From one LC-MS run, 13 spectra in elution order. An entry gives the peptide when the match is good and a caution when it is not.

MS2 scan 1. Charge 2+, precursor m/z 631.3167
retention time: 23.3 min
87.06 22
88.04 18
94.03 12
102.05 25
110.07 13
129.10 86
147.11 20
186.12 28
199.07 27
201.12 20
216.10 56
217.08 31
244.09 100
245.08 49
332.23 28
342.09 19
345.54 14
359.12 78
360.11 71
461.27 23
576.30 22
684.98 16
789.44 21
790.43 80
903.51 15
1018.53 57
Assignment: NEDITIN(+0.98)EGKK, probability 99%
Molecular formula: C52H88N14O22; Precursor error: -0.7 ppm
What each peak is:
* 87.06 = a1
* 88.04 = imm. D
* 102.05 = imm. E
* 129.10 = y1-H2O
* 147.11 = y1
* 186.12 = int(GK)
* 216.10 = a2
* 217.08 = int(ED-CO)
* 244.09 = b2
* 245.08 = int(ED)
* 332.23 = y3
* 342.09 = b3-NH3
* 359.12 = b3
* 461.27 = y4
* 576.30 = y5
* 790.43 = y7
* 903.51 = y8
* 1018.53 = y9

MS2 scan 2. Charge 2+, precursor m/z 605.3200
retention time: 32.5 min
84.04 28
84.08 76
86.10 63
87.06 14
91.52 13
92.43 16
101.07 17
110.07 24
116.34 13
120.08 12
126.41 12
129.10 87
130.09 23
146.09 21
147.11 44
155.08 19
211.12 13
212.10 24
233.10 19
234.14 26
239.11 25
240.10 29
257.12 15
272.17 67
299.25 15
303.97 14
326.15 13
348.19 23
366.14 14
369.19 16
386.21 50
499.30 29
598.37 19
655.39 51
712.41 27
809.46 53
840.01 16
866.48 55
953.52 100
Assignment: QQSGPGGVINPR, probability 99%
Molecular formula: C50H84N18O17; Precursor error: -0.6 ppm; Cleavage: one end was not made by the enzyme
What each peak is:
* 84.04 = imm. Q-NH3
* 86.10 = imm. L/I
* 87.06 = imm. N
* 101.07 = a1
* 155.08 = int(GP)
* 212.10 = int(NP)
* 239.11 = b2-H2O
* 240.10 = b2-NH3
* 257.12 = b2
* 272.17 = y2
* 326.15 = b3-H2O
* 369.19 = y3-NH3
* 386.21 = y3
* 499.30 = y4
* 598.37 = y5
* 655.39 = y6
* 712.41 = y7
* 809.46 = y8
* 866.48 = y9
* 953.52 = y10

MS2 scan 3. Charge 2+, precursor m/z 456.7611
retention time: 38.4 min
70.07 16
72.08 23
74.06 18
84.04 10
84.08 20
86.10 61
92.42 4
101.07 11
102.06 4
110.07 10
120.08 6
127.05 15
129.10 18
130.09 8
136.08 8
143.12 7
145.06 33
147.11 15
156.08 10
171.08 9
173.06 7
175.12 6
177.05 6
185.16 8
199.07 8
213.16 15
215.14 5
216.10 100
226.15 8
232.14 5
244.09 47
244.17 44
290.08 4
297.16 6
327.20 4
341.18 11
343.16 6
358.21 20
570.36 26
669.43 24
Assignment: (+57.02)-DAVLVNPK, probability 85% or D(+57.02)AVLVNPK, probability 5%
The doubt is over which residue is modified.
Molecular formula: C40H69N11O13; Precursor error: +0.0 ppm
What each peak is under the best match:
* 70.07 = imm. P
* 72.08 = imm. V
* 84.08 = imm. K-NH3
* 86.10 = imm. L/I
* 129.10 = y1-H2O
* 130.09 = y1-NH3
* 145.06 = a1
* 147.11 = y1
* 173.06 = b1
* 185.16 = int(VL-CO)
* 213.16 = int(VL)
* 216.10 = a2
* 226.15 = y2-H2O
* 244.09 = b2
* 244.17 = y2
* 327.20 = int(LVN)
* 341.18 = y3-NH3
* 343.16 = b3
* 358.21 = y3
* 570.36 = y5
* 669.43 = y6

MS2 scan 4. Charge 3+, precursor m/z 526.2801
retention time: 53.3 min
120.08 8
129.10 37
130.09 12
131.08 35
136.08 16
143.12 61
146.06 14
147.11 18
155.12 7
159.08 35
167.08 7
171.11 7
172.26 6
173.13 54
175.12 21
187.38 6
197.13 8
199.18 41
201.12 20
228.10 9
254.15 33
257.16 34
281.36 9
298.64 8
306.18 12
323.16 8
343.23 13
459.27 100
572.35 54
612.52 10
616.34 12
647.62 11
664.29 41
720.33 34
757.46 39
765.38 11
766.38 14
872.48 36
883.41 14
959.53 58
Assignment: ASIGSTTSDK(+57.02)IGQVR, probability 75%
What each peak is:
* 131.08 = a2
* 143.12 = int(IG-CO)
* 159.08 = b2
* 171.11 = int(IG)
* 173.13 = int(SI-CO)
* 175.12 = y1
* 201.12 = int(SI)
* 254.15 = b3-H2O
* 257.16 = y2-NH3
* 459.27 = y4
* 572.35 = y5
* 757.46 = y6
* 959.53 = y8

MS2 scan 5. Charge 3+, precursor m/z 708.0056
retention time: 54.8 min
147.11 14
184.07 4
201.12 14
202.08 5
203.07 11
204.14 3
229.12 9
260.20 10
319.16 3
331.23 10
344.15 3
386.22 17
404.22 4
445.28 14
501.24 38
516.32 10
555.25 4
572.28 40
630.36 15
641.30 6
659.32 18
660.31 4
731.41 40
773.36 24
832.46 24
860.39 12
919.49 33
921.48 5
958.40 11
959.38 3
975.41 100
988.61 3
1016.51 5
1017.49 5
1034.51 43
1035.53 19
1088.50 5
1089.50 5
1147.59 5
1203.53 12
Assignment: RTQN(+0.98)ASNSDLDSTTNANALK, probability 95%
Molecular formula: C83H140N28O37; Precursor error: +0.7 ppm
What each peak is:
* 147.11 = y1
* 184.07 = int(SN-H2O)
* 201.12 = int(DL-CO)
* 202.08 = int(SN)
* 203.07 = int(SD)
* 229.12 = int(DL)
* 260.20 = y2
* 331.23 = y3
* 344.15 = int(DLD)
* 386.22 = b3
* 445.28 = y4
* 501.24 = b4
* 516.32 = y5
* 555.25 = b5-NH3
* 572.28 = b5
* 630.36 = y6
* 641.30 = b6-H2O
* 659.32 = b6
* 731.41 = y7
* 773.36 = b7
* 832.46 = y8
* 860.39 = b8
* 919.49 = y9
* 958.40 = b9-NH3
* 975.41 = b9
* 1016.51 = y10-H2O
* 1017.49 = y10-NH3
* 1034.51 = y10
* 1088.50 = b10
* 1089.50 = b10+i
* 1147.59 = y11
* 1203.53 = b11

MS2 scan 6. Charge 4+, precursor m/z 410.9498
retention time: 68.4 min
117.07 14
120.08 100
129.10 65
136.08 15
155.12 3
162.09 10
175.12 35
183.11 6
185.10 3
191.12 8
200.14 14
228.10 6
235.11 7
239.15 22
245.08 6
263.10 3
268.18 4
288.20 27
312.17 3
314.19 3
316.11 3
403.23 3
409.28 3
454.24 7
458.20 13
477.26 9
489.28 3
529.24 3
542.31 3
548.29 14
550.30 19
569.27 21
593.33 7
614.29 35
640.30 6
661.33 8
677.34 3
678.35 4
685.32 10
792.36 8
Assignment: (+57.02)-VREGDAFDEAYRR, probability 20% or VRE(+57.02)GDAFDEAYRR, probability 10% or VREGD(+57.02)AFDEAYRR, probability 5%
The doubt is over which residue is modified.
What each peak is under the best match:
* 120.08 = imm. F
* 129.10 = a1
* 136.08 = imm. Y
* 175.12 = y1
* 235.11 = int(AY)
* 245.08 = int(DE)
* 263.10 = int(FD)
* 314.19 = y2-NH3
* 316.11 = int(DEA)
* 458.20 = int(REGD)
* 477.26 = y3-NH3
* 548.29 = y4-NH3
* 614.29 = b5
* 677.34 = y5-NH3
* 685.32 = b6
* 792.36 = y6-NH3

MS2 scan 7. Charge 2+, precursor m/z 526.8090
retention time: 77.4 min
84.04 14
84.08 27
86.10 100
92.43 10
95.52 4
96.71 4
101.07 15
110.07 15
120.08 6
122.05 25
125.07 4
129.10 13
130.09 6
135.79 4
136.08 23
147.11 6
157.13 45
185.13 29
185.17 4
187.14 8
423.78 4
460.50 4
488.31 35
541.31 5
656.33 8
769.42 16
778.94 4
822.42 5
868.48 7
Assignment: AIVLDSH(+57.02)LK, probability 70%
What each peak is:
* 84.08 = imm. K-NH3
* 86.10 = imm. L/I
* 110.07 = imm. H
* 129.10 = y1-H2O
* 130.09 = y1-NH3
* 147.11 = y1
* 157.13 = a2
* 185.13 = b2
* 541.31 = y4
* 656.33 = y5
* 769.42 = y6
* 868.48 = y7

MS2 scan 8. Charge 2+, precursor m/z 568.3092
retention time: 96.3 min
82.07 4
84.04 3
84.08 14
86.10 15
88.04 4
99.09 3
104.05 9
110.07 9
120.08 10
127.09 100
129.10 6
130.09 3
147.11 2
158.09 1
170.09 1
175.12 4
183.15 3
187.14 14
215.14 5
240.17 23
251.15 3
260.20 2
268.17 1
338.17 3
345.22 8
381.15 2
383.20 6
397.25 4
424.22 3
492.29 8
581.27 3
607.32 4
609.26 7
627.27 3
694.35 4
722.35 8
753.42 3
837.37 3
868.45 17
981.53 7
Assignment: (+57.02)-PIDLNEHLK, probability 85%
Molecular formula: C50H82N14O16; Precursor error: +0.5 ppm
What each peak is:
* 84.04 = imm. E-H2O
* 84.08 = imm. K-NH3
* 86.10 = imm. L/I
* 88.04 = imm. D
* 110.07 = imm. H
* 127.09 = a1
* 129.10 = y1-H2O
* 130.09 = y1-NH3
* 147.11 = y1
* 240.17 = a2
* 251.15 = int(HL)
* 260.20 = y2
* 268.17 = b2
* 381.15 = int(NEH)
* 383.20 = b3
* 397.25 = y3
* 753.42 = y6
* 868.45 = y7
* 981.53 = y8

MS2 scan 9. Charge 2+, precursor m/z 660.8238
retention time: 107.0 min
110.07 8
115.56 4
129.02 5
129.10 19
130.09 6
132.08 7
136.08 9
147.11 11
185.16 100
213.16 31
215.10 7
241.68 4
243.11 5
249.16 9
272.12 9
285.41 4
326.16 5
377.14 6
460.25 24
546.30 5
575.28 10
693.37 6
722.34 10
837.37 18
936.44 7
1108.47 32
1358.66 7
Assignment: IVGDVDFN(+0.98)NAQK, probability 95%
Molecular formula: C57H89N15O21; Precursor error: -2.0 ppm
What each peak is:
* 129.10 = y1-H2O
* 130.09 = y1-NH3
* 147.11 = y1
* 185.16 = a2
* 213.16 = b2
* 215.10 = int(DV)
* 272.12 = int(VGD)
* 377.14 = int(FN(+0.98)N)
* 460.25 = y4
* 575.28 = y5
* 722.34 = y6
* 837.37 = y7
* 936.44 = y8
* 1108.47 = y10

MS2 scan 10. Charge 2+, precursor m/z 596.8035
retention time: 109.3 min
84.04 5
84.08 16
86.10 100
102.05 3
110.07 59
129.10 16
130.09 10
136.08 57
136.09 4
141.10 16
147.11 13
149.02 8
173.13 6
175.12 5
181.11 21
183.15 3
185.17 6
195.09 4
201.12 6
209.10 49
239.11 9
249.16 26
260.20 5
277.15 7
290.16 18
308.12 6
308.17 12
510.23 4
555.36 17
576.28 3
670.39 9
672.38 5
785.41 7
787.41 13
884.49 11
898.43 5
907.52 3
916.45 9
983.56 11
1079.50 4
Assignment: IYEN(+0.98)GFHALK, probability 95%
Molecular formula: C56H81N13O16; Precursor error: +0.0 ppm
What each peak is:
* 84.04 = imm. E-H2O
* 84.08 = imm. K-NH3
* 86.10 = imm. L/I
* 102.05 = imm. E
* 110.07 = imm. H
* 129.10 = y1-H2O
* 130.09 = y1-NH3
* 136.08 = imm. Y
* 147.11 = y1
* 181.11 = int(HA-CO)
* 209.10 = int(HA)
* 249.16 = a2
* 260.20 = y2
* 277.15 = b2
* 672.38 = y6
* 787.41 = y7
* 898.43 = y8-H2O
* 916.45 = y8

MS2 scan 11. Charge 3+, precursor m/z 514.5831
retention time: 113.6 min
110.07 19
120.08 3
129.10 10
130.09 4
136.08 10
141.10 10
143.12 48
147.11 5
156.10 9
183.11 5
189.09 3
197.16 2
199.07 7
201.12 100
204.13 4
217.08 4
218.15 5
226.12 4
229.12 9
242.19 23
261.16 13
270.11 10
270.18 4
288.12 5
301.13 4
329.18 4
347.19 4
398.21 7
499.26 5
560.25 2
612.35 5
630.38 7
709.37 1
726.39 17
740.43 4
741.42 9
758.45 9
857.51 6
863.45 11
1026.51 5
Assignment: DIDTAYHNLTH(+57.02)GK, probability 70%
What each peak is:
* 110.07 = imm. H
* 129.10 = y1-H2O
* 130.09 = y1-NH3
* 136.08 = imm. Y
* 147.11 = y1
* 189.09 = int(DT-CO)
* 199.07 = int(DT-H2O)
* 201.12 = a2
* 204.13 = y2
* 217.08 = int(DT)
* 229.12 = b2
* 270.11 = int(DTA-H2O)
* 288.12 = int(DTA)
* 301.13 = int(YH)
* 329.18 = int(NLT)
* 398.21 = y3
* 499.26 = y4
* 612.35 = y5
* 709.37 = y6-NH3
* 726.39 = y6
* 863.45 = y7
* 1026.51 = y8

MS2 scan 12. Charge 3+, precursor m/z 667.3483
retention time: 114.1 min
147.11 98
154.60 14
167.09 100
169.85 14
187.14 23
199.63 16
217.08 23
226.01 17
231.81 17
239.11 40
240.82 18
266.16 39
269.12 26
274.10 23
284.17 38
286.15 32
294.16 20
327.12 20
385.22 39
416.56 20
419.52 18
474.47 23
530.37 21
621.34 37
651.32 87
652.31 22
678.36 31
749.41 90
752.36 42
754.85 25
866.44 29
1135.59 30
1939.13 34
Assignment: ERLHDTIGESLAH(+57.02)VTHK, probability 70%
What each peak is:
* 147.11 = y1
* 217.08 = int(DT)
* 239.11 = int(TH)
* 266.16 = y2-H2O
* 269.12 = b2-NH3
* 274.10 = int(GES)
* 284.17 = y2
* 286.15 = b2
* 294.16 = int(H(+57.02)V)
* 385.22 = y3
* 651.32 = b5
* 678.36 = y5
* 749.41 = y6
* 752.36 = b6
* 1135.59 = y10

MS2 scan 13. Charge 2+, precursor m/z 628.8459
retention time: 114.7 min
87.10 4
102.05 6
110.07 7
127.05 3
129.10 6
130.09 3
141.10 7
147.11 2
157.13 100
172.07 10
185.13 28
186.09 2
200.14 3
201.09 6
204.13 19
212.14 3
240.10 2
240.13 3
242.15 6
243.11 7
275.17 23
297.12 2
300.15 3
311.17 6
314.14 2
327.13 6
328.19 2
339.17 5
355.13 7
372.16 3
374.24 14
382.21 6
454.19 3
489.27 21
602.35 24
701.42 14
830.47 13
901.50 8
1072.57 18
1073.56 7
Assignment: none found

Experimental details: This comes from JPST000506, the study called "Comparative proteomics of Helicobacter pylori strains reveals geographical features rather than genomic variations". Recorded for this sample: organism: Helicobacter pylori. For digestion, trypsin was used.